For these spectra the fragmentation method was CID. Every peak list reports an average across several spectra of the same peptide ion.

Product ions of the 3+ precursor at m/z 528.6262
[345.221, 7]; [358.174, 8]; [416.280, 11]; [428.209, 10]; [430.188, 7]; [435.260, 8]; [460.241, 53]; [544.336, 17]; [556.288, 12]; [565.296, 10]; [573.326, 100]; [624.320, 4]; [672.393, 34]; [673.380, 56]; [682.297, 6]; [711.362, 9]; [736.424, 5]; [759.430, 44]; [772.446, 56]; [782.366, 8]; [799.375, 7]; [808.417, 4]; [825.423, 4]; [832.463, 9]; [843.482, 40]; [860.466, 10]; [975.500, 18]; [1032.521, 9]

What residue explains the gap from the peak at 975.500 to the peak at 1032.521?
The step is 57.021; glycine (G) has residue mass 57.021 and matches it.

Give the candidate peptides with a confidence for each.
VIEIPGDTSVIDAVR (prob. 99%)

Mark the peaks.
345.221: y3, 460.241: y4, 573.326: y5, 672.393: y6, 759.430: y7, 860.466: y8, 975.500: y9, 1032.521: y10, 565.296: y11++, 825.423: b8, 556.288: y5-NH3

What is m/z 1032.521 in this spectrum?
m/z 1032.521 corresponds to y10, i.e. the last 10 residues (GDTSVIDAVR), charge 1+.

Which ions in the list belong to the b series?
b8.

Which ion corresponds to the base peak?
Ion: y5. m/z: 573.326. Corresponds to the last 5 residues (IDAVR), charge 1+.

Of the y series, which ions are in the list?
y3, y4, y5, y6, y7, y8, y9, y10 and y11.